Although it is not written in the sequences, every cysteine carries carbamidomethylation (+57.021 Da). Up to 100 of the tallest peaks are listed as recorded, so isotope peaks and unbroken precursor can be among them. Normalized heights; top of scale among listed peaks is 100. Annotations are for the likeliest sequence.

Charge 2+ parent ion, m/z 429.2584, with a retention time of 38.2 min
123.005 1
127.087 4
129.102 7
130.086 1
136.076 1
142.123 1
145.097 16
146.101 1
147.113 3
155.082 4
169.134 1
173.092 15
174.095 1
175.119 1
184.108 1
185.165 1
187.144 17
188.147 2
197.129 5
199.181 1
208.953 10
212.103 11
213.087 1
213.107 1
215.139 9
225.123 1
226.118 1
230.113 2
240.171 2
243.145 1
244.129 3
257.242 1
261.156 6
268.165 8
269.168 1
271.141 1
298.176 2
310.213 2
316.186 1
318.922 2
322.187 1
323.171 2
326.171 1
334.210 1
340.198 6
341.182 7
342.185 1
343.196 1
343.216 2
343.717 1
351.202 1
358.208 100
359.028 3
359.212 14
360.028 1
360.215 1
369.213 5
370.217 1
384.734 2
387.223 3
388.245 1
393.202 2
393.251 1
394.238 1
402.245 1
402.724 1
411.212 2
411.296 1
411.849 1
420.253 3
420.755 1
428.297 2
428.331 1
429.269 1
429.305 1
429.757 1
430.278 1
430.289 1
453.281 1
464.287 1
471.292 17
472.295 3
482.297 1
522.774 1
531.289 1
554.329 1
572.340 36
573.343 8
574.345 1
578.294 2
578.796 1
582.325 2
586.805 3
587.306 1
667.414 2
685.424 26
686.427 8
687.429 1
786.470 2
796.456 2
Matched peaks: {"147.113": "y1", "261.156": "y2", "358.208": "y3", "471.292": "y4", "572.340": "y5", "685.424": "y6", "343.216": "y6++", "786.470": "y7", "173.092": "b2", "387.223": "b4", "129.102": "y1-H2O", "130.086": "y1-NH3", "243.145": "y2-H2O", "244.129": "y2-NH3", "340.198": "y3-H2O", "341.182": "y3-NH3", "453.281": "y4-H2O", "554.329": "y5-H2O", "667.414": "y6-H2O", "334.210": "y6-H2O++", "384.734": "y7-H2O++", "155.082": "b2-H2O", "268.165": "b3-H2O", "369.213": "b4-H2O", "482.297": "b5-H2O", "145.097": "a2", "420.253": "precursor-H2O++", "184.108": "PN-CO internal", "187.144": "TI-CO internal", "197.129": "TI-H2O internal", "212.103": "PN internal", "215.139": "TI internal", "298.176": "TIT-H2O internal", "316.186": "TIT internal", "429.269": "TITI internal", "146.101": "a2 M+1", "174.095": "b2 M+1", "188.147": "TI-CO internal M+1", "213.107": "PN internal M+1", "269.168": "b3-H2O M+1", "342.185": "y3-NH3 M+1", "343.717": "y6++ M+1", "359.212": "y3 M+1", "360.215": "y3 M+2", "370.217": "b4-H2O M+1", "420.755": "precursor-H2O++ M+1", "472.295": "y4 M+1", "573.343": "y5 M+1", "574.345": "y5 M+2", "686.427": "y6 M+1", "687.429": "y6 M+2"}
Best match: ATITIPNK (confidence 0.99)
Modified residues: none
Elemental formula: C38H68N10O12
Theoretical neutral mass: 856.5018 Da
Error: +0.5 ppm
Cleavages seen: 7 of 7
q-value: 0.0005

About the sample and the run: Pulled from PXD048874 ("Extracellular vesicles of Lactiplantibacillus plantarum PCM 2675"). Conditions of this sample: organism: Lactiplantibacillus plantarum; strain: PCM 2675; material: extracellular vesicles; medium: MRS agar. Proteins were proteolysed with trypsin. Acquisition instrument: Q Exactive HF.